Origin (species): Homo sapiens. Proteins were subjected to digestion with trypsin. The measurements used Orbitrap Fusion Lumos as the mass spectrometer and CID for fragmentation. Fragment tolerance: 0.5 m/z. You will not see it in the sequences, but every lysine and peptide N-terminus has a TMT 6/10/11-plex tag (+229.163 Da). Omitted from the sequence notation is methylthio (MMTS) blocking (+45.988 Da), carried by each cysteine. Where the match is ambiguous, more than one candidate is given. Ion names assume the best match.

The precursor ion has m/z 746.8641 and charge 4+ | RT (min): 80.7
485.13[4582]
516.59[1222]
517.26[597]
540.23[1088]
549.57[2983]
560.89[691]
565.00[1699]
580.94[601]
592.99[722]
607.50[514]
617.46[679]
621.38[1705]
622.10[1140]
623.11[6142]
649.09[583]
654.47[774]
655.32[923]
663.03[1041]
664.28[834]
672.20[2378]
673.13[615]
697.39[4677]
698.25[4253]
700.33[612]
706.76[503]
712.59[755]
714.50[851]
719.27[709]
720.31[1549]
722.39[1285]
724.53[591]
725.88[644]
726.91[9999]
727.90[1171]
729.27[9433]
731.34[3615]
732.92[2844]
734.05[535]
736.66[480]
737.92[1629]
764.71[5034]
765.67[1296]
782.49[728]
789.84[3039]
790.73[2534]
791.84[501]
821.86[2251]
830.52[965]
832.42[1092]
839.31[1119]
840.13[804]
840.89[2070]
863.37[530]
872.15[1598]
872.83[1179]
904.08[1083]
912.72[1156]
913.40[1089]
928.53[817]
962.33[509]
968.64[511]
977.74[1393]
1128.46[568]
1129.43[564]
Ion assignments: none made
Top candidate: no reliable match
Neutral mass: 2983.427 Da